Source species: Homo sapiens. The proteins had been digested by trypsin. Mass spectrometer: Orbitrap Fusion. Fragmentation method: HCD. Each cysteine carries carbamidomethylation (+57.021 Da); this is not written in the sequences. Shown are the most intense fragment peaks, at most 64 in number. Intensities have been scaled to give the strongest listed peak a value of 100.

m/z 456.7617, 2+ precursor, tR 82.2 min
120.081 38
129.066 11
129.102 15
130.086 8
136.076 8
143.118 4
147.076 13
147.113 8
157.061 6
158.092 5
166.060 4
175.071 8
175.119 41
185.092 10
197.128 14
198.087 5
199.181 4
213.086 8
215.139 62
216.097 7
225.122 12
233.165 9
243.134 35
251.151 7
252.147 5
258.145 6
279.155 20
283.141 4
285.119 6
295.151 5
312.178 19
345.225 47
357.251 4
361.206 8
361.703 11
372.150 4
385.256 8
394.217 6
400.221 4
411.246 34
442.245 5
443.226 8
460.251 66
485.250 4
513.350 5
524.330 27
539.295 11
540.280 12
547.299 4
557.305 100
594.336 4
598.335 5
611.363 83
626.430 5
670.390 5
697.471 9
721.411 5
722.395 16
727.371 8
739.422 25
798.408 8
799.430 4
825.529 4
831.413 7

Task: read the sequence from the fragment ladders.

The neutral mass of the precursor (m/z 456.7617, 2+) is 911.509 Da.

The y-ion series, read from the C-terminus, with a start of 19.018 (water plus a proton):
y1 175.119: +156.101 = R
y3 345.225: +170.106 = possibly A + V, or G + L/I
y4 460.251: +115.026 = D
y5 557.305: +97.054 = P
y6 670.390: +113.085 = L/I
y7 799.430: +129.040 = E
How far from the last y ion to MH+? 113.09 = L/I

Sequence with mass gaps: LELPD[gap 170.106]R. L stands for leucine or isoleucine, which have the same mass.

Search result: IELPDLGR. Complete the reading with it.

170.106 Da is LG, whose residues add up to 170.106.
Its calculated mass is 911.508 Da, and the precursor gives 911.509.

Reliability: secure
Annotated peaks:
557.305 y5
460.251 y4
215.139 a2
345.225 y3
175.119 y1
243.134 b2
279.155 y5²⁺
540.280 y5-NH3
225.122 b2-H2O
539.295 y5-H2O
185.092 PD-CO internal
443.226 y4-NH3
213.086 PD internal
442.245 y4-H2O
158.092 y1-NH3
670.390 y6
400.221 y7²⁺
799.430 y7
Apparently also in the isolation window: FLPDAQALKPIR/3 at m/z 456.94, with y3 385.256, y4 513.350, y6 697.471, y7 825.529